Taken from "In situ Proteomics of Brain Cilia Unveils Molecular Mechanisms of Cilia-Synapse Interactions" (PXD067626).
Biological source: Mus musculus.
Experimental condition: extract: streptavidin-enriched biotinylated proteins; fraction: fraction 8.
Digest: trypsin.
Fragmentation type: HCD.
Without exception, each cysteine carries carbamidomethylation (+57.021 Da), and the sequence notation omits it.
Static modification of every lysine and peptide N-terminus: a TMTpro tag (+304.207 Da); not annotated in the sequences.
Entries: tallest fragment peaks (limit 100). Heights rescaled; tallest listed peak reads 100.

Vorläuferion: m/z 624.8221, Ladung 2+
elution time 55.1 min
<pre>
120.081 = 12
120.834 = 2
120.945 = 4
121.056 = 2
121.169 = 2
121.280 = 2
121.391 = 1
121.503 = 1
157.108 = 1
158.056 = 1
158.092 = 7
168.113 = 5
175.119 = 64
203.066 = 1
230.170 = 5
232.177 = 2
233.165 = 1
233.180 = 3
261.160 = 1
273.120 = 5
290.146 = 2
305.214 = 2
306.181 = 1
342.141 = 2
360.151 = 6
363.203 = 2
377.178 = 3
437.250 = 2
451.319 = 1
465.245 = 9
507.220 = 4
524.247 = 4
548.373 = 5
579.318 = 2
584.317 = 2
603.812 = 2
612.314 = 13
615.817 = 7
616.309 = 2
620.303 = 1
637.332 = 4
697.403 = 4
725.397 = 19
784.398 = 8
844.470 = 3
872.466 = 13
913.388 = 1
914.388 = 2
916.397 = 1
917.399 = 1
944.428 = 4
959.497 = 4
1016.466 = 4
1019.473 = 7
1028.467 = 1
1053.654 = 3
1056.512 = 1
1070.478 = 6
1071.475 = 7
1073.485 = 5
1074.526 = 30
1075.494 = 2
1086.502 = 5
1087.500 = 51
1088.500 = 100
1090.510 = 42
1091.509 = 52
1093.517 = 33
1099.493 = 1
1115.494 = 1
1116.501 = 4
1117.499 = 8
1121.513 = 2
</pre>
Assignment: CFLFSDR
Assignment confidence: 0.99
PTMs: only the fixed ones; Molecular formula: C50[13C]7H86N12[15N]2O15S; Calculated monoisotopic mass: 1247.6293 Da; Error: +0.3 ppm; Share of listed intensity explained: 37%; Backbone bonds with an ion: 6 of 6; From protein: Adenylosuccinate lyase (Adsl, P54822); Taxon: Mus musculus; Peptide ends: one end was not made by the enzyme
Annotated peaks:
y1+ 175.119
b6+ 1074.526
b3+ 725.397
b2+ 612.314
b4+ 872.466
imm(F) 120.081
b1+ 465.245
y6+ 784.398
precursor-H2O++ 615.817
y1-NH3+ 158.092
y3-NH3+ 360.151
y2-NH3+ 273.120
b5+ 959.497
y4+ 524.247
y4-NH3+ 507.220
a3+ 697.403
y5+ 637.332
y3+ 377.178
a4+ 844.470
y2+ 290.146
a2+ 584.317
precursor-NH3++ 616.309
intact tag 305.214
a1+ 437.250
b6-H2O+ 1056.512
y1-H2O+ 157.108
y5-NH3+ 620.303